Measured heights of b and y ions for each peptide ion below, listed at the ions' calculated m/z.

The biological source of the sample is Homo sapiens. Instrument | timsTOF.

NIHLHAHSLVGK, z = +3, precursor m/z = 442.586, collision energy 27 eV
365.193	27.3% <b3+>
424.741	49.0% <y8++>
455.736	74.8% <b8++>
478.277	37.6% <b4+>
481.283	36.6% <y9++>
503.319	36.1% <y5+>
512.278	9.8% <b9++>
549.812	100.0% <y10++>
615.336	25.3% <b5+>
640.378	23.7% <y6+>
686.373	25.8% <b6+>
711.415	42.8% <y7+>
848.474	33.0% <y8+>
961.558	24.2% <y9+>

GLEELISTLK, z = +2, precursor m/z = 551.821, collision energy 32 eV
260.197	74.5% <y2+>
448.277	90.4% <y4+>
561.361	70.2% <y5+>
674.445	94.7% <y6+>
803.487	52.1% <y7+>
932.530	100.0% <y8+>

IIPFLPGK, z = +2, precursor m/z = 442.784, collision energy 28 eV
301.187	87.1% <y3+>
414.271	100.0% <y4+>
561.340	52.5% <y5+>
658.392	57.4% <y6+>
771.476	28.7% <y7+>

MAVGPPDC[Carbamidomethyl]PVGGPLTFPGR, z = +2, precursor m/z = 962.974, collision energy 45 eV
302.153	54.2% <b3+>
329.193	39.4% <y3+>
359.175	51.6% <b4+>
476.262	100.0% <y4+>
553.280	34.8% <b6+>
787.446	25.2% <y7+>
844.468	36.8% <y8+>
901.489	31.6% <y9+>
1000.557	28.4% <y10+>
1081.480	31.0% <b11+>
1097.610	33.5% <y11+>

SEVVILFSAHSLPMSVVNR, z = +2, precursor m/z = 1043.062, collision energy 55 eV
316.150	43.0% <b3+>
415.219	32.4% <b4+>
528.303	48.2% <b5+>
574.331	78.1% <y5+>
641.387	79.0% <b6+>
705.371	37.7% <y6+>
788.455	43.0% <b7+>
802.424	100.0% <y7+>
915.508	59.7% <y8+>
1002.540	44.7% <y9+>
1139.599	11.4% <y10+>
1297.668	23.7% <y12+>
1444.737	22.8% <y13+>
1557.821	33.3% <y14+>

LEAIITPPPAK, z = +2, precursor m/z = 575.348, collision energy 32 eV
243.134	55.9% <b2+>
314.171	73.9% <b3+>
315.203	54.1% <y3+>
412.255	60.3% <y4+>
427.255	49.7% <b4+>
509.308	100.0% <y5+>
610.356	58.4% <y6+>
723.440	49.1% <y7+>
836.524	25.5% <y8+>
907.561	29.8% <y9+>
1036.604	18.6% <y10+>

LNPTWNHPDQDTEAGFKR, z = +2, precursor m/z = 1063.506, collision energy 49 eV
325.187	14.1% <b3+>
578.341	100.0% <y5+>
808.431	34.2% <y7+>
863.416	39.6% <b7+>
923.458	45.6% <y8+>
1051.517	45.0% <y9+>
1263.596	13.4% <y11+>

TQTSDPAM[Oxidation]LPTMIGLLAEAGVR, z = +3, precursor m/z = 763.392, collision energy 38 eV
531.289	76.9% <y5+>
602.326	58.3% <y6+>
664.374	100.0% <y13++>
701.310	23.1% <b7+>
715.410	82.4% <y7+>
885.515	71.4% <y9+>
998.599	78.0% <y10+>